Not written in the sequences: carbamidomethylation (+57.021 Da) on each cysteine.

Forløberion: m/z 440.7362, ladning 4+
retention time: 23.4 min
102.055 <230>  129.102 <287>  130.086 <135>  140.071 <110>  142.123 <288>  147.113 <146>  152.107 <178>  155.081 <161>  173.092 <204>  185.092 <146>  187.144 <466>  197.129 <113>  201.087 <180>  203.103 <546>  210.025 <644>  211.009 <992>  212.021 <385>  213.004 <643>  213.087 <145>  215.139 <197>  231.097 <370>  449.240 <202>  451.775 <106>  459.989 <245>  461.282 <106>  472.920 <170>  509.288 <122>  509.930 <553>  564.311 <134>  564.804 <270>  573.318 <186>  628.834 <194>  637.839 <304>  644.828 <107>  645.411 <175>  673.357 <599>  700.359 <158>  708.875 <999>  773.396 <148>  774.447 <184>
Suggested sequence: LTEAAEQN[+0.9840]KEAIRSAK [95%]
Molecular formula: C73H126N22O28; Monoisotopic mass: 1758.9112 Da; Bond coverage: 10 of 15; Source protein: Neurofilament medium polypeptide (NEFM, P07197); Neutral mass: 1758.916 Da
Fragment annotation: E immonium (102.06); y1-H2O (129.10); y1-NH3 (130.09); y1 (147.11); internal-EA-CO (173.09); a2 (187.14); b2-H2O (197.13); internal-EA (201.09); internal-TE-CO (203.10); internal-TE-H2O (213.09); b2 (215.14); internal-TE (231.10); y12(3+) (449.24); y8(2+) (451.78); y4 (461.28); y13(3+) (472.92); y9(2+) (509.29); y10-H2O(2+) (564.31); y10-NH3(2+) (564.80); y10(2+) (573.32); y11-H2O(2+) (628.83); y11(2+) (637.84); y12(2+) (673.36); y13-NH3(2+) (700.36); y13(2+) (708.88); y14(2+) (773.40); y7 (774.45)

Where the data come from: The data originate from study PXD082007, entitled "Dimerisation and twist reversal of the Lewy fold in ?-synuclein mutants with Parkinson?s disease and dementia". The sample analysed here came from Homo sapiens. Conditions of this sample: material: brain; extract: sarkosyl-insoluble fraction; clinical group: Parkinson's disease; method: label-free LC-MS/MS, Q Exactive Plus. Digestion: trypsin. Frag. method: HCD.